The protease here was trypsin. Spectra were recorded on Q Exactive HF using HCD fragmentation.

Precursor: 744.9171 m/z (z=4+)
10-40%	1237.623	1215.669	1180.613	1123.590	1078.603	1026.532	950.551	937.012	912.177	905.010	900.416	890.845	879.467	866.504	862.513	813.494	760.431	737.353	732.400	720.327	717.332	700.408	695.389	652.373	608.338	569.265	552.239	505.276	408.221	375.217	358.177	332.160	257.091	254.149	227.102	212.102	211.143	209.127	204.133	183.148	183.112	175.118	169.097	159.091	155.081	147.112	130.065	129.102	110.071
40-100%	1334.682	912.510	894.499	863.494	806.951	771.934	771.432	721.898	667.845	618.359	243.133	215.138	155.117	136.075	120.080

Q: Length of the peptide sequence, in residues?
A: A total of 27 residues.

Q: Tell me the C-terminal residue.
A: The residue is arginine (R).

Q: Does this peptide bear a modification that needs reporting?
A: Yes, the peptide carries oxidation on M11.

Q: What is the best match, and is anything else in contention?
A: LEPTRPSIPIM[Oxidation]LAVGAVHQHLIQNGLR - 99%

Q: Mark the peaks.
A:
* 175.118 = y1
* 700.408 = y6
* 813.494 = y7
* 950.551 = y8
* 1078.603 = y9
* 1215.669 = y10
* 608.338 = y10++
* 721.898 = y13++
* 771.432 = y14++
* 806.951 = y15++
* 863.494 = y16++
* 937.012 = y17++
* 912.177 = y25+++
* 243.133 = b2
* 894.499 = b8
* 905.010 = y17-CH4SO++
* 215.138 = a2
* 866.504 = a8
* 332.160 = int M[Oxidation]LA
* 358.177 = int PIM[Oxidation]
* 652.373 = int PTRPSI
* 110.071 = immonium H
* 771.934 = y14++ iso1
* 912.510 = y25+++ iso1

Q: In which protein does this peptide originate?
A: Ferredoxin-dependent glutamate synthase 1, chloroplastic/mitochondrial (GLU1, Q9ZNZ7, Arabidopsis thaliana), residues 719 to 745; number of other genes with the same peptide: 2.